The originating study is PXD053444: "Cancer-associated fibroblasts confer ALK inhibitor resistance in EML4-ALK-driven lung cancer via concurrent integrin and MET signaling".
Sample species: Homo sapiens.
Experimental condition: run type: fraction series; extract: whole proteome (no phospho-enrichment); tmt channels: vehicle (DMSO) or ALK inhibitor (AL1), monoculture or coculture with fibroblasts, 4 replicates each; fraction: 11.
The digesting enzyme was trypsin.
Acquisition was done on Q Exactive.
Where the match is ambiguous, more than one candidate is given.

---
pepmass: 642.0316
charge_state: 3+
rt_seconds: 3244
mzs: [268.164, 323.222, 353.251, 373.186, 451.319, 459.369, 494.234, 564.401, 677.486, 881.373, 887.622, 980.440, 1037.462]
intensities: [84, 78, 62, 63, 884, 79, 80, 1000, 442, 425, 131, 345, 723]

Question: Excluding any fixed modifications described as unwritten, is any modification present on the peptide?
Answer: Yes, report a TMTpro tag on K15.

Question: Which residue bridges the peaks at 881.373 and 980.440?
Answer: Observed difference: 99.067. Matching residue: valine (V). Residue mass: 99.068.

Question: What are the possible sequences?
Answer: HNELTGDNVGPLILK[+304.2071] (confidence 99%)

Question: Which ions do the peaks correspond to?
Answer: internal-GPL 268.164 | y1 451.319 | b4 494.234 | y2 564.401 | y3 677.486 | b8 881.373 | y5 887.622 | b9 980.440 | b10 1037.462

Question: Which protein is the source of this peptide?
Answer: CDGSH iron-sulfur domain-containing protein 2 (CISD2, Q8N5K1), residues 117 to 131.

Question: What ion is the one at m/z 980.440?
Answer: m/z 980.440 is b9: the first 9 residues (HNELTGDNV), charge 1+.